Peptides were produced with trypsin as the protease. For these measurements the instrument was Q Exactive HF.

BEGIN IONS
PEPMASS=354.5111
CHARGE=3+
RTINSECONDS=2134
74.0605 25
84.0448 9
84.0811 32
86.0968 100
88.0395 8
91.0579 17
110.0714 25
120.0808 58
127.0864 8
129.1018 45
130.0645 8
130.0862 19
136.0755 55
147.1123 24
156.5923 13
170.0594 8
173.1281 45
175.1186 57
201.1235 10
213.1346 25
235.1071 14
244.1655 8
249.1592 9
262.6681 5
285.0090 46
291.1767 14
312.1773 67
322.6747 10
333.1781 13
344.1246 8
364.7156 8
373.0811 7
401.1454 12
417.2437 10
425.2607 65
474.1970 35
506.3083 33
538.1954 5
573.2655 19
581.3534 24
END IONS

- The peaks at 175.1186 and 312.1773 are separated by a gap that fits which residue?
  The separation is 137.0587, consistent with histidine (H) at residue mass 137.0589.

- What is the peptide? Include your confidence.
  {"M(ox)ADFGVLHR": 0.99}

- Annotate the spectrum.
  86.0968 is immonium L/I | 88.0395 is immonium D | 110.0714 is immonium H | 120.0808 is immonium F | 156.5923 is y2(2+) | 175.1186 is y1 | 213.1346 is y3(2+) | 262.6681 is y4(2+) | 291.1767 is y5(2+) | 312.1773 is y2 | 333.1781 is prec-64(3+) | 364.7156 is y6(2+) | 425.2607 is y3 | 474.1970 is b5-64 | 538.1954 is b5 | 573.2655 is b6-64 | 581.3534 is y5

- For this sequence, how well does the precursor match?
  Against the calculated m/z of 354.5114, the error is -0.9 ppm.